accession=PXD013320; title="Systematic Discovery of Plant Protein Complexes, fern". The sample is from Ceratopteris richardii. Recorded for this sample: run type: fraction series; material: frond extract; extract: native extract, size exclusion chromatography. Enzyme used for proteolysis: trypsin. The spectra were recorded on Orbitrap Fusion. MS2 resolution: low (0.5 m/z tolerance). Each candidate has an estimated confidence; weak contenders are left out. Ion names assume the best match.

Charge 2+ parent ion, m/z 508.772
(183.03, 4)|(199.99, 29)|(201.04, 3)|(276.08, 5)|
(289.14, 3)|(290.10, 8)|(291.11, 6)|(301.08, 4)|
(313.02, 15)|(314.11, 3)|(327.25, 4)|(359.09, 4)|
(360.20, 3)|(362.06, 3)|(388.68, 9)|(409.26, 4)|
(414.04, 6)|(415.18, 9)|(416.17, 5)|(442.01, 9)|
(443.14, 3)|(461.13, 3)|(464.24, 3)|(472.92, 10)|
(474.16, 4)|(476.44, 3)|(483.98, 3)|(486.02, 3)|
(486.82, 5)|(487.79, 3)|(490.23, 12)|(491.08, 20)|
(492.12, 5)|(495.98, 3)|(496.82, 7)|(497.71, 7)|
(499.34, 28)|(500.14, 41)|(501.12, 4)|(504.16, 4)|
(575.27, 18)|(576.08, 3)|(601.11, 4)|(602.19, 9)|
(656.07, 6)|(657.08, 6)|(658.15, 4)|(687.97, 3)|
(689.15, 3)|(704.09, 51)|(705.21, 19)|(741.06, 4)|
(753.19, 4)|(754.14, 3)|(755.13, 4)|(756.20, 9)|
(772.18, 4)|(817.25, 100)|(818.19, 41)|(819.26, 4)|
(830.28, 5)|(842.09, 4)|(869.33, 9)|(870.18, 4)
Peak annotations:
m/z 276.08: y_2 +TR
m/z 504.16: y_4 +DI
m/z 575.27: y_5 +A
m/z 704.09: y_6 +E
m/z 817.25: y_7 +I
m/z 199.99: b_2 +AQ
m/z 313.02: b_3 +I
m/z 442.01: b_4 +E
m/z 486.02: y_4-H2O
m/z 183.03: b_2-NH3
m/z 443.14: b_4 isotope
m/z 576.08: y_5 isotope
m/z 705.21: y_6 isotope
m/z 818.19: y_7 isotope
Rank 1: AQIEADITR
Match confidence: very strong, 99%
Molecular formula: C42H73N13O16
Cleavages seen: 5 of 8
Neutral mass: 1015.529 Da
Order not shown by the fragments: A1-Q2, D6-I7, T8-R9